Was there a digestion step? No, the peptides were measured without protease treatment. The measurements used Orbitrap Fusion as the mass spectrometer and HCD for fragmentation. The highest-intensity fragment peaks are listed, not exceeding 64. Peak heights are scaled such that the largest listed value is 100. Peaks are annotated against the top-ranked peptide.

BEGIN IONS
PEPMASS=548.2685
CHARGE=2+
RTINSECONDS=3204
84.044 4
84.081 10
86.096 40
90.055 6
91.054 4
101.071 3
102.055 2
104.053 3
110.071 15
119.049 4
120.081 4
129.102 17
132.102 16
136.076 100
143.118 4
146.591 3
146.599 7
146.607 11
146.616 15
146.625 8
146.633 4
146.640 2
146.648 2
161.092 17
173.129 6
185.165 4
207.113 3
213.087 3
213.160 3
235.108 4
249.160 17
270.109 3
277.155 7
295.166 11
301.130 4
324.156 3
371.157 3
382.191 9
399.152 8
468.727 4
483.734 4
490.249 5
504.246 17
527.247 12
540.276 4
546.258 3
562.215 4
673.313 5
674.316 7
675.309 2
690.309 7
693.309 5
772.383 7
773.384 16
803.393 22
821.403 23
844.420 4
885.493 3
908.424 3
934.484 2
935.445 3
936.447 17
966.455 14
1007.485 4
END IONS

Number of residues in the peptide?
9 residues in total.

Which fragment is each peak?
y1 at 90.055, y2 at 161.092, y3 at 324.156, b3 at 382.191, b5 at 673.313, b6 at 772.383, b7 at 935.445, b4-H2O at 527.247, immonium Q-NH3 at 84.044, immonium L/I at 86.096, immonium Q at 101.071, immonium M at 104.053, immonium H at 110.071, immonium Y at 136.076

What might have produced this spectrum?
MLHYQVYAA
Reliability: 0.98
Other candidates: -